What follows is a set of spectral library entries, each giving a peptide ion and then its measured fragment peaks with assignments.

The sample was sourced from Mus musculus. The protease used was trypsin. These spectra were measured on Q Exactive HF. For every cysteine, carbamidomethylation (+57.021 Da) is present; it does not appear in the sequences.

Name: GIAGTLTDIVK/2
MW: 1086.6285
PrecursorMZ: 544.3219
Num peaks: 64
101.072 71
102.056 28
110.072 49
120.081 260
129.102 151 y1-18
130.087 85 y1-17
136.076 395
143.118 999 a2
147.113 199 y1
148.061 50
157.134 49
171.113 257 b2
171.149 227
173.129 234
175.119 112
183.114 31
183.149 30
185.165 30
187.145 69
197.129 53
199.144 54
199.180 65
201.123 157
207.113 73
211.145 58
212.104 55
215.140 85
215.407 64
218.151 55
227.103 58
229.119 83
233.129 49
233.167 43
246.181 105 y2
249.160 118
261.124 67
292.129 34
297.193 63
314.172 32
330.167 96 int LTD
332.162 87
342.205 31
356.149 54
359.265 31 y3
361.198 286
361.245 27
414.747 70 y8-18^2+
470.225 32
478.267 241
523.253 27
541.265 39
549.305 72
559.276 33
573.268 30
575.339 111 y5
654.350 43
686.359 32
688.425 103 y6
761.420 27
773.451 81
846.491 93 y8
886.542 105
917.523 86 y9
919.513 29
Conf.: 0.99

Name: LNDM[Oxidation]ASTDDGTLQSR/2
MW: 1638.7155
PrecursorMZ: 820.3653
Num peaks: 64
110.072 33
129.102 27
136.075 29
155.081 33
158.093 29 y1-17
169.097 33
171.076 37
175.119 202 y1
176.020 47
178.053 42
182.045 145
183.113 106
191.085 28 int M[Oxidation]A-28
199.071 79
201.123 36
210.025 248
211.109 40 b2-17
219.080 34 int M[Oxidation]A
226.155 34
228.134 121 b2
229.119 31
230.078 41 int ND
240.135 31
242.150 27 int LQ
246.043 43
259.093 32
260.041 141
262.151 202 y2
263.070 237 int DM[Oxidation]
296.088 28
296.162 31
313.112 33
326.136 94 b3-17
332.110 34 int TDD
334.107 45 int DM[Oxidation]A
343.161 287 b3
351.048 28
360.087 81
373.180 46 y3-17
377.113 124 int NDM[Oxidation]
381.179 40
387.095 29
389.132 32 int TDDG
390.210 131 y3
452.208 29
473.175 29 b4-17
490.198 33 b4
503.293 145 y4
604.344 47 y5
643.351 34 y6-18
661.365 999 y6
758.376 35 y7-18
776.389 477 y7
804.416 30
891.415 408 y8
949.549 36
974.463 63 y9-18
992.458 466 y9
1043.477 164
1061.479 53 y10-18
1079.496 512 y10
1150.540 320 y11
1233.563 142 y12-64
1348.616 50
Conf.: 0.99

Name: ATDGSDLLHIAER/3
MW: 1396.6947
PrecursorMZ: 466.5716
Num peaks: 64
100.076 309
101.072 59
110.060 138
110.072 274 Imm-H
114.092 94
120.081 391
127.051 70
127.087 112
129.102 176
130.050 73
130.087 82
136.076 125
143.118 89
145.061 77
145.097 275 a2
147.113 121
148.061 112
155.082 102 b2-18
157.134 63
158.093 60 y1-17
171.077 79
173.056 117
173.093 140 b2
173.129 127
175.119 451 y1
183.113 59
185.166 66
187.108 162
187.144 116
197.129 58
200.138 117
201.123 124
209.165 87
210.149 578
223.155 77
226.143 241
227.176 149
228.159 112
241.156 66
242.076 133
244.203 93
251.150 184
257.125 64
317.176 67
325.250 70
336.228 190
337.212 500
342.275 75
354.239 360
357.104 96
364.234 65 int LLH
375.116 97 int DGSD
375.197 268 y3
431.299 150
443.177 74
449.312 852
451.327 74
452.312 166
469.338 95
488.282 420 y4
519.168 103
625.343 999 y5
738.428 468 y6
851.508 159 y7
Conf.: 0.99

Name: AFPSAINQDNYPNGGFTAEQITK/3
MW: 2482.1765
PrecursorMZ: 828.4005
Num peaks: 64
115.087 55
120.081 845 Imm-F
129.102 145 y1-18
130.086 64 y1-17
136.076 999 Imm-Y
145.098 50
147.113 173 y1
157.097 65 int PS-28
167.082 244 int PS-18
184.109 64 int PN-28
185.092 149 int PS
191.118 526 a2
212.104 330 int PN
219.114 120 b2
226.082 56
230.077 60 int DN
230.151 54 y2-18
238.119 351 int PSA-18
240.098 41 int EQ-18
243.109 135 int NQ
248.162 285 y2
256.129 384 int PSA
258.108 70 int EQ
269.125 173 int PNG
281.125 74
302.122 80
309.120 176
329.142 49
341.112 45
341.219 235
358.137 52 int NQD
361.244 56 y3
369.213 190 int PSAI
420.117 52
428.189 65
471.287 49 y4-18
472.179 142 int NQDN
472.274 65 y4-17
483.254 80 int PSAIN
489.301 195 y4
502.231 42
539.225 64
543.276 45
611.308 44
618.344 237 y5
631.820 55 y12^2+
635.240 91
689.381 400 y6
726.338 83
775.342 63
790.431 550 y7
804.384 46
806.349 48
823.365 64
840.385 219
937.501 52 y8
994.528 63 y9
1051.549 86 y10
1052.535 100
1148.554 79 y11-17
1165.586 180 y11
1262.643 269 y12
1263.628 84
1516.096 62
Conf.: 0.99